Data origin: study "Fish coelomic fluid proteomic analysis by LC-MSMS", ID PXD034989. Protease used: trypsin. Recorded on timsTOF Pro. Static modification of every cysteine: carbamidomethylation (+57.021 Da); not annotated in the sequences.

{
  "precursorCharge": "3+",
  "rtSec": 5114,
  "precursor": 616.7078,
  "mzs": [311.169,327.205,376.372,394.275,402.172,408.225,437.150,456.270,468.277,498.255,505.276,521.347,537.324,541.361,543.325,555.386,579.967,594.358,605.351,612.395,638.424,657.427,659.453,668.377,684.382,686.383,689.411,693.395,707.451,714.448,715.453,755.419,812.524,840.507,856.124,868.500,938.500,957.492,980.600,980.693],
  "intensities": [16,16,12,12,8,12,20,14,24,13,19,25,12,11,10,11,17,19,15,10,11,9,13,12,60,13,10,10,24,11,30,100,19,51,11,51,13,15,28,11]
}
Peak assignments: 456.27 is b3 | 555.39 is y5 | 638.42 is y6-H2O | 684.38 is b5 | 755.42 is b6 | 812.52 is y8 | 840.51 is a7 | 868.50 is b7
Putative peptide: RWILDALPAVGTPVIVK (90%)
Modified residues: none | Formula: C88H146N22O21 | Calculated monoisotopic mass: 1847.1033 Da | Precursor mass error: -0.9 ppm | Intensity explained: 40% | Cleavages seen: 6 of 16 | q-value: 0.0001 | Measured neutral mass: 1847.102 Da | Residues the ladder does not order: R1-I3, L4-D5, P8-A9, V10-T12, P13-K17